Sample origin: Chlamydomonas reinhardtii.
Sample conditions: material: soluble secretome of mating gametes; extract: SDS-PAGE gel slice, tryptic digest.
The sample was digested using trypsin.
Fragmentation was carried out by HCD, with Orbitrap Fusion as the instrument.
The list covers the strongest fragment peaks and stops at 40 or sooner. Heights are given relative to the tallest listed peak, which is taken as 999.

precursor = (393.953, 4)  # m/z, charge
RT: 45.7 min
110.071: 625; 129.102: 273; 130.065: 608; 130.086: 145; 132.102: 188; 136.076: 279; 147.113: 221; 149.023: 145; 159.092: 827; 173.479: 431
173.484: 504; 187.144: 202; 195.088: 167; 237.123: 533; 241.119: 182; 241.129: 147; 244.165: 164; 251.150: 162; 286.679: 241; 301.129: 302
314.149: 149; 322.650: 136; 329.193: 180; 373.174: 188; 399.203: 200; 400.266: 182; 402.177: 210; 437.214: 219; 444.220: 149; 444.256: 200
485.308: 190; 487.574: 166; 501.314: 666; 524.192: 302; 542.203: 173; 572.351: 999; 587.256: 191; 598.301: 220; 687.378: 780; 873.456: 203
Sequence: LTYHGQWDATRPK (confidence 0.99)
Theoretical neutral mass: 1571.7845 Da
Share of listed intensity explained: 60%
Organism: Chlamydomonas reinhardtii
Measured neutral mass: 1571.783 Da
Order not fixed by the main ion series: L1-Y3, H4-Q6
Ion assignments: 147.113 [y1]; 244.165 [y2]; 400.266 [y3]; 501.314 [y4]; 572.351 [y5]; 286.679 [y5++]; 687.378 [y6]; 873.456 [y7]; 598.301 [y10++]; 399.203 [y10+++]; 129.102 [y1-H2O]; 130.086 [y1-NH3]; 187.144 [a2]; 195.088 [internal HG]; 301.129 [internal YH]; 329.193 [internal ATR]; 402.177 [internal TYH]; 444.220 [internal DATR]; 110.071 [imm(H)]; 136.076 [imm(Y)]; 159.092 [imm(W)]